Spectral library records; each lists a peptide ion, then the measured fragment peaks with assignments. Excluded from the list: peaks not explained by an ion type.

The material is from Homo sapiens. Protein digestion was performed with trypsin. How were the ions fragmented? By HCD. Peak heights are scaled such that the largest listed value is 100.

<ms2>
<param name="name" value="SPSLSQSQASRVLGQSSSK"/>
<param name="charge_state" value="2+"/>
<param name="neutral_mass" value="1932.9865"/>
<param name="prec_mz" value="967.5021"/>
<mz>234.145 254.113 272.122 321.178 408.208 582.289 593.289 600.298 706.370 763.901 775.388 831.942 875.458 958.500 1048.569 1119.606 1129.555 1200.632 1228.623 1334.704 1341.719 1462.755 1526.786 1549.780</mz>
<intensity>10 13 10 10 47 12 85 10 35 13 10 10 31 100 26 30 11 13 24 34 68 15 41 52</intensity>
<label>"y2" "b3-H2O" "b3" "y3" "y4" "b6-H2O" "y6" "b6" "y7" "b15²⁺" "y15²⁺" "y16²⁺" "y17²⁺" "prec-H2O²⁺" "y10" "y11" "b11" "a12" "b12" "y13" "b13" "y14" "b15" "y15"</label>
</ms2>
Probability: 99%